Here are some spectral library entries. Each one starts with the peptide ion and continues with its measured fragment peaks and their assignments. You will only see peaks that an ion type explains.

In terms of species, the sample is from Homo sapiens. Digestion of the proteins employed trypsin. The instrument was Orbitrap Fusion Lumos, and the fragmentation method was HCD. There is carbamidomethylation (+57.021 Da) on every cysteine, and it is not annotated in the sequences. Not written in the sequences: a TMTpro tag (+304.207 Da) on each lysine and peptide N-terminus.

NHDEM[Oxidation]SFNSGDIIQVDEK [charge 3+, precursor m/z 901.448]
305.214 71 tag ion
336.175 75 b3++
374.130 86 int(NSGD)
400.696 114 b4++
451.320 383 y1+
452.756 68 y5-H2O++
474.214 256 b5++
508.725 178 b6-H2O++
517.730 204 b6++
556.316 118 b2+
562.352 86 y2-H2O+
580.362 361 y2+
582.259 134 b7-H2O++
648.285 295 b8++
671.343 205 b3+
691.801 127 b9++
695.389 724 y3+
768.820 136 b11-H2O++
769.315 330 b11-NH3++
777.825 999 b11++
794.457 545 y4+
800.385 181 b4+
834.368 131 b12++
834.869 170 b12++ iso1
904.504 81 y5-H2O+
905.491 230 y5-NH3+
922.516 444 y5+
947.420 110 b5+
1035.600 299 y6+
1181.520 87 b7+
Assignment confidence: 0.99

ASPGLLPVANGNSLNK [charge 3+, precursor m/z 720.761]
169.133 279 int(PV-CO)
197.128 125 int(PV)
268.166 173 int(PGL)
305.214 81 tag ion
376.252 160 b1+
382.208 81 int(PVAN)
439.230 53 int(PVANG)
445.274 47 b2-H2O+
451.321 265 y1+
463.284 291 b2+
548.337 53 y2-NH3+
565.363 555 y2+
617.358 433 b4+
650.866 48 y10-NH3++
659.376 42 y10++
659.877 45 y10++ iso1
678.447 233 y3+
702.447 214 a5+
730.442 962 b5+
765.479 204 y4+
815.531 100 a6+
843.526 999 b6+
879.522 70 y5+
919.518 40 y6-NH3+
936.543 114 y6+
1033.561 61 y7-NH3+
1039.647 71 b8+
1050.586 104 y7+
1104.597 52 y8-NH3+
1121.622 74 y8+
1300.720 48 y10-NH3+
1317.744 52 y10+
1318.747 55 y10+ iso1
Assignment confidence: 0.99

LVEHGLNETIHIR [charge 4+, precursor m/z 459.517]
110.072 887 imm(H)
175.119 392 y1+
195.088 111 int(HG)
213.135 373 y3++
223.155 135 int(IH-CO)
249.098 64 int(EH-H2O)
251.150 165 int(IH)
267.109 69 int(EH)
271.177 63 y2-NH3+
288.203 401 y2+
305.215 127 tag ion
390.304 136 a1+
392.238 343 b4++
408.236 148 y3-NH3+
418.299 634 b1+
420.749 672 b5++
422.215 62 int(HGLN)
425.262 999 y3+
477.291 173 b6++
517.368 406 b2+
534.313 444 b7++
538.346 402 y4+
595.326 86 y10++
598.834 221 b8++
618.416 85 a3+
639.394 275 y5+
640.353 121 b9-H2O++
646.411 623 b3+
768.437 121 y6+
783.470 73 b4+
865.455 62 y7-NH3+
882.479 245 y7+
1052.585 213 y9+
Assignment confidence: 0.99